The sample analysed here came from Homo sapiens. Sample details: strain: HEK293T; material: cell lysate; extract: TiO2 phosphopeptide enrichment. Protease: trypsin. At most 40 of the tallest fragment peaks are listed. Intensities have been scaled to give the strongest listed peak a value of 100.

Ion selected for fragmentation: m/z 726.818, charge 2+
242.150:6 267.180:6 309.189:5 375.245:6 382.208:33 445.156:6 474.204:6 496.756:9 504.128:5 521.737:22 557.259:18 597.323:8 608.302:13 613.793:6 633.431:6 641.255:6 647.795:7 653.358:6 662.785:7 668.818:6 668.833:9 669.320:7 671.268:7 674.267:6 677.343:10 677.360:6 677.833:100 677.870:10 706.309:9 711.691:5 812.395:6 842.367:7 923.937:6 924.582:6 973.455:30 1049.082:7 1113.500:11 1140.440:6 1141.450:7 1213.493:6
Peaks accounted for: 973.46 [y9] | 1140.44 [y10 +S(+79.97)] | 662.79 [y12²⁺ +LA] | 242.15 [b3 +AGL] | 521.74 [y10-H3PO4²⁺] | 1113.50 [y11-H3PO4] | 557.26 [y11-H3PO4²⁺] | 613.79 [y12-H3PO4²⁺] | 382.21 [b5-H3PO4] | 608.30 [b7-H3PO4] | 677.83 [prec-H3PO4²⁺] | 445.16 [internal EEDA] | 1141.45 [y10 M+1]
Candidate sequences:
  AGLAS(+79.97)PEEEDAVGK (confidence 90%)
Modifications: phosphorylation on S5
Matched intensity: 59%
Backbone bonds with an ion: 4 of 13
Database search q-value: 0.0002
Protein: Protein timeless homolog (TIMELESS, Q9UNS1)
Location: 1145-1158
Organism: Homo sapiens
Observed mass: 1451.621 Da